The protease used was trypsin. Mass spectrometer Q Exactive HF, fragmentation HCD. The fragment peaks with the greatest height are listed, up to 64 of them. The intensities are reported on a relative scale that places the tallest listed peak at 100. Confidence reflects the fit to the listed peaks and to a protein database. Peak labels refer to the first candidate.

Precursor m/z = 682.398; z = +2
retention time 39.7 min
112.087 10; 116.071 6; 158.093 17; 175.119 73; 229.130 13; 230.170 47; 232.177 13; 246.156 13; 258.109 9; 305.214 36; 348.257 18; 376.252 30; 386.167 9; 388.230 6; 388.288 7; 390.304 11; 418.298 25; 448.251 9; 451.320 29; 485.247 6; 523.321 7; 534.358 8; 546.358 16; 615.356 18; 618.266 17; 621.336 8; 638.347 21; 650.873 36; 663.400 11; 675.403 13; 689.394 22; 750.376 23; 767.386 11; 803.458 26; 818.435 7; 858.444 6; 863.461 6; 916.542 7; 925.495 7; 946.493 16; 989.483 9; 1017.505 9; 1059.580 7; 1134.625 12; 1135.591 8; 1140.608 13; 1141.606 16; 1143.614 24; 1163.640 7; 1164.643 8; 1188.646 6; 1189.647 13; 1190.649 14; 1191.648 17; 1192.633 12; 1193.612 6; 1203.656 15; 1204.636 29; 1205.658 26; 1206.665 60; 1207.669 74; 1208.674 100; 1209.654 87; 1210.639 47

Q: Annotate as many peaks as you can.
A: immonium R-NH3 (112.087), y1-NH3 (158.093), y1 (175.119), y2-NH3 (229.130), y2 (246.156), tag ion (305.214), internal QEQ (386.167), a1 (390.304), b1 (418.298), y4 (448.251), b2 (546.358), b3 (675.403), y6 (689.394), b4 (803.458), y7 (818.435), b5 (916.542), y8 (946.493)

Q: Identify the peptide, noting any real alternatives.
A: [TMTpro]-LQEQITTAR [99%]

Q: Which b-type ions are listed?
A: b1, b2, b3, b4 and b5.

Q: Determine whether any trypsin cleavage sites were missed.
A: Missed sites: 0.